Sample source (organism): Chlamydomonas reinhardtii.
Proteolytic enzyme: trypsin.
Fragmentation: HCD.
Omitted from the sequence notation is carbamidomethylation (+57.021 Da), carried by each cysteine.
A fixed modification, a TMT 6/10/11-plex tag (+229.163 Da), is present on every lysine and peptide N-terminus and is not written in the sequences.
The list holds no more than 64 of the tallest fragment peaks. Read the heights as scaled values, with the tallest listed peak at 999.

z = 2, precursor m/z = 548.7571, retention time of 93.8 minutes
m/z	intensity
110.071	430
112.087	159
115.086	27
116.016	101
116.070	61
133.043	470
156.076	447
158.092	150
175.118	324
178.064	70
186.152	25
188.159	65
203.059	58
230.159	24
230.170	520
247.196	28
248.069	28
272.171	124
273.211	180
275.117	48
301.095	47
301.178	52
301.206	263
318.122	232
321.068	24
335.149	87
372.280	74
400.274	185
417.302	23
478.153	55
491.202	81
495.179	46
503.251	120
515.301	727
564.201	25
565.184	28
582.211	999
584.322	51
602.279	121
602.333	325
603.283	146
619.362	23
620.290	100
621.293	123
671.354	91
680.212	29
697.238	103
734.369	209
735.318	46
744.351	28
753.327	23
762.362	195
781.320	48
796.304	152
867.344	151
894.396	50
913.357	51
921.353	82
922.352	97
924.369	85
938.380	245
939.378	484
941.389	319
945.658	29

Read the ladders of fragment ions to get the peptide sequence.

Precursor at m/z 548.7571 and 2+, hence neutral mass 1095.500 Da.

From the C-terminus, the y series, with water plus one proton (19.018) as its origin:
y1 175.118: +156.100 = R
y2 335.149: +160.031 = C(+57.02)
y3 495.179: +160.030 = C(+57.02)
y4 582.211: +87.032 = S
y5 697.238: +115.027 = D
y6 796.304: +99.066 = V
Step from the final y ion to the whole peptide (MH+): 300.20 = A with the terminal +229.16

b ions read from the N-terminal end; the starting point is a proton (1.007):
b1 301.206: +300.199 = A with the terminal +229.16
b2 400.274: +99.068 = V
b3 515.301: +115.027 = D
b4 602.333: +87.032 = S
b5 762.362: +160.029 = C(+57.02)
Difference between MH+ less water and the last b ion: 316.13 = possibly C(+57.02) + R (order not shown)

The matched peptide reads AVDSCCR and has a calculated mass of 1095.500 Da.

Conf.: 0.99
Ion assignments: [(175.118, "y1"), (335.149, "y2"), (495.179, "y3"), (582.211, "y4"), (697.238, "y5"), (796.304, "y6"), (301.206, "b1"), (400.274, "b2"), (515.301, "b3"), (602.333, "b4"), (762.362, "b5"), (158.092, "y1-NH3"), (318.122, "y2-NH3"), (478.153, "y3-NH3"), (564.201, "y4-H2O"), (565.184, "y4-NH3"), (680.212, "y5-NH3"), (584.322, "b4-H2O"), (744.351, "b5-H2O"), (273.211, "a1"), (372.280, "a2"), (734.369, "a5"), (248.069, "int(SC)"), (321.068, "int(CC)"), (112.087, "R-NH3 immonium"), (133.043, "C(cam) immonium"), (230.170, "intact tag")]